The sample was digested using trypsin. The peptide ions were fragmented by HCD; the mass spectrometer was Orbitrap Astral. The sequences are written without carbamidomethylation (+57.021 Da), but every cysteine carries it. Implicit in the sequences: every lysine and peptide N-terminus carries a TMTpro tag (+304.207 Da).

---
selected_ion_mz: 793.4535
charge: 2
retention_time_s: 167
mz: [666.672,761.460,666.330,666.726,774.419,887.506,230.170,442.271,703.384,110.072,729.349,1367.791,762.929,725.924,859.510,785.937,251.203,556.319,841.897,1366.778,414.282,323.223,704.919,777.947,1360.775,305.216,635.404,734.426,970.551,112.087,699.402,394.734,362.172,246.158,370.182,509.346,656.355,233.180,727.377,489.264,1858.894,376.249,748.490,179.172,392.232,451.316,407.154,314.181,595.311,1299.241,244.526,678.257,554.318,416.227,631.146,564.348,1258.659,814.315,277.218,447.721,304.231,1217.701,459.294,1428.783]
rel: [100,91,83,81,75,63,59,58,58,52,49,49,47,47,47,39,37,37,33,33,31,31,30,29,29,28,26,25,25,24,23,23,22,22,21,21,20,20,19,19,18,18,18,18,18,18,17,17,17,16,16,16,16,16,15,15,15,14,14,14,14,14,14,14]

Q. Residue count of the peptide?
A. The peptide is 8 residues long.

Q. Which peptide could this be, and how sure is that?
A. HNFAIM[Oxidation]TK, probability 99%

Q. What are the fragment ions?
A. imm(H) (110.072), intact tag (305.216), internal IM[Oxidation]T (362.172), a1 (414.282), b1 (442.271), y1 (451.316), b2 (556.319), y3-CH4SO (635.404), y3 (699.402), b3 (703.384), y4-CH4SO (748.490), b4 (774.419), a5 (859.510), b5 (887.506)

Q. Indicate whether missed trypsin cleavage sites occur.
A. Zero missed sites.

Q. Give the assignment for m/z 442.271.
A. The peak at m/z 442.271 is the ion b1, which here means the first residue (H), charge 1+.

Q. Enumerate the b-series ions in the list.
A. b1, b2, b3, b4 and b5.

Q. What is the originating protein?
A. Calcium-binding protein 39-like (CAB39L, Q9H9S4), residues 240 to 247.